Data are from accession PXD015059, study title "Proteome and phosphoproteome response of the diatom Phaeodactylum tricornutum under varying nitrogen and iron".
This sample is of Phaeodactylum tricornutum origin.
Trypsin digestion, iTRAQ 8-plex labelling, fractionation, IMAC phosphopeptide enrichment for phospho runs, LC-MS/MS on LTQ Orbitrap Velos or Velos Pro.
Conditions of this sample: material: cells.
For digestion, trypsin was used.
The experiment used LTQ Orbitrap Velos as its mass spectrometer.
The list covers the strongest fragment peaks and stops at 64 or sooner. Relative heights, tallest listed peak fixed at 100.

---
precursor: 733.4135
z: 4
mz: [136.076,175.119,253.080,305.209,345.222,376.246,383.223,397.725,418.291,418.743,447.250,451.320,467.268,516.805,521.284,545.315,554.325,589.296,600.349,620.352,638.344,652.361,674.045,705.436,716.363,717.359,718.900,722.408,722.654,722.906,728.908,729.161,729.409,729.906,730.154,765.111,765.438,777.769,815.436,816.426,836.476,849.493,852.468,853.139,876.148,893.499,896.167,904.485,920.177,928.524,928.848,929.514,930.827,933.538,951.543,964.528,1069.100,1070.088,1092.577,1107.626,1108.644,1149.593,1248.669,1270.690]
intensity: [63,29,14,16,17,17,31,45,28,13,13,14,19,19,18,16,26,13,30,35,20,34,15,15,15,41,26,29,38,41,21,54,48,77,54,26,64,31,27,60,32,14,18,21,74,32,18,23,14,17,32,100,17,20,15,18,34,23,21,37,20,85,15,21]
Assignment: (itraq8)-AFDRPITELVTLSRDNVVPSLGAR
Probability correct: 90%
Modified residues: an iTRAQ 8-plex tag on the N-terminus | Precursor mass error: -1.5 ppm | Taxon: Phaeodactylum tricornutum | Order taken from the database: F2-D3, P5-L12, S13-V18, P19-A23
Matched peaks:
- b_11-H2O++, 765.438
- prec-NH3++++, 729.161
- prec-NH3++++ isotope, 729.409
- b_4++, 397.725
- b_17-H2O++, 1107.626
- y_20++, 1069.100
- b_18+++, 777.769
- y_6, 600.349
- y_1, 175.119
- y_21+++, 765.111
- y_12, 1270.690
- prec-H2O++++, 728.908
- b_3, 638.344
- y_23+++, 852.468
- b_1, 376.246